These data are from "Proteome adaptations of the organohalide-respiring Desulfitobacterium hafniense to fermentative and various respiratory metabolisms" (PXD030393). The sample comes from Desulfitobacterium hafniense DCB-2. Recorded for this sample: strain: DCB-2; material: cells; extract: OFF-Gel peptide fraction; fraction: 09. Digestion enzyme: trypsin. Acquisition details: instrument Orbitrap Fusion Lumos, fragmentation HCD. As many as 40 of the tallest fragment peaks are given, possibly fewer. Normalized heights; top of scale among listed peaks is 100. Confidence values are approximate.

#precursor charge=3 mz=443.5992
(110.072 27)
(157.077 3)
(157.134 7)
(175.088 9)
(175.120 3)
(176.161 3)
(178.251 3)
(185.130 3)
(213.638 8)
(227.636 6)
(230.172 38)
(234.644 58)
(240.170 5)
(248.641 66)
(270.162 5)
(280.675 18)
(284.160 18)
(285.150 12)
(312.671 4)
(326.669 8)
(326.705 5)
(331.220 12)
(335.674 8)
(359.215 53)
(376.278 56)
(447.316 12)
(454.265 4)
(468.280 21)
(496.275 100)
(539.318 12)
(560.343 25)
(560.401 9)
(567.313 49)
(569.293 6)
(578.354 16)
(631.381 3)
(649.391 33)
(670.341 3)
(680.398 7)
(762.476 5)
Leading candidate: (tmt)-EHALAW(ox)K(tmt)
Confidence: 0.90
PTMs: a TMT 6/10/11-plex tag on the N-terminus, oxidation on W6 and a TMT 6/10/11-plex tag on K7 | Theoretical neutral mass: 1327.7654 Da | Error: +7.8 ppm | Explained intensity: 74% | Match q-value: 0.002 | Measured neutral mass: 1327.776 Da | Order taken from the database: none
Peak assignments: 496.28 b2 | 248.64 b2++ | 376.28 y1 | 359.22 b1 | 567.31 b3 | 230.17 whole tag | 649.39 y3 | 110.07 Imm-H | 560.34 y2-H2O | 468.28 a2 | 284.16 b3++ | 578.35 y2 | 331.22 a1 | 539.32 a3 | 157.13 internal AL-CO | 680.40 b4 | 762.48 y4 | 185.13 internal AL | 631.38 y3-H2O